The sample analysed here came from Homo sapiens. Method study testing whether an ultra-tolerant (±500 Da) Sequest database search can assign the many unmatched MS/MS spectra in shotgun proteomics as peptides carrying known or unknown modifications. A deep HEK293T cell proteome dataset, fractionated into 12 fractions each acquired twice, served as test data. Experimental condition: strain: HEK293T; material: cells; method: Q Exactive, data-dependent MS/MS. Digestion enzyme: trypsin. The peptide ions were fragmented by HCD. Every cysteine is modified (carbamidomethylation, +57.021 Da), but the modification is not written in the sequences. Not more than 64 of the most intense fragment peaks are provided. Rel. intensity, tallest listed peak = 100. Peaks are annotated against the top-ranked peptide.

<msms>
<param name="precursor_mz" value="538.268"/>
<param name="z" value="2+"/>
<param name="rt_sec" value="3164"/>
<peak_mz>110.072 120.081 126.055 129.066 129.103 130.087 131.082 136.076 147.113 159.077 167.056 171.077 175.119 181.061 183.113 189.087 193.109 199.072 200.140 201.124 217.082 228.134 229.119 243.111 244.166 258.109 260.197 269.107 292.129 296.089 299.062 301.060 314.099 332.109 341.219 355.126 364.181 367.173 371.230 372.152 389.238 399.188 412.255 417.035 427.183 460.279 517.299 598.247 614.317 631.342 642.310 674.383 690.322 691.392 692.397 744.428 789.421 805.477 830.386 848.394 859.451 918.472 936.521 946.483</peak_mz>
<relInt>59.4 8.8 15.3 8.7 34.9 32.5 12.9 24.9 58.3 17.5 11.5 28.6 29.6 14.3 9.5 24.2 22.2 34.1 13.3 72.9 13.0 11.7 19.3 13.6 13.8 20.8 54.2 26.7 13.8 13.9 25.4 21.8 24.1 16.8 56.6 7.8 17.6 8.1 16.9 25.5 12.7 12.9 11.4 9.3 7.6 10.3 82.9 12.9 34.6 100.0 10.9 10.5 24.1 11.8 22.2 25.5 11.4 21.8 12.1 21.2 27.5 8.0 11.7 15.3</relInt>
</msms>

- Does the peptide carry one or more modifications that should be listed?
  Yes; deamidation on Q8.

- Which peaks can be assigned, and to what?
  129.103 -> y1-H2O, 130.087 -> y1-NH3, 147.113 -> y1, 189.087 -> a2, 199.072 -> b2-H2O, 217.082 -> b2, 243.111 -> internal NGA, 258.109 -> internal GAQ(deam), 260.197 -> y2, 314.099 -> b3-H2O, 332.109 -> b3, 371.230 -> y3-H2O, 372.152 -> internal NGAQ(deam), 389.238 -> y3, 427.183 -> b4-H2O, 460.279 -> y4, 517.299 -> y5, 598.247 -> b6-H2O, 614.317 -> y6-NH3, 631.342 -> y6, 744.428 -> y7, 859.451 -> y8, 946.483 -> y9

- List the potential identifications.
  ESDLNGAQ(deam)IK
Match confidence: high
Other contenders: nothing close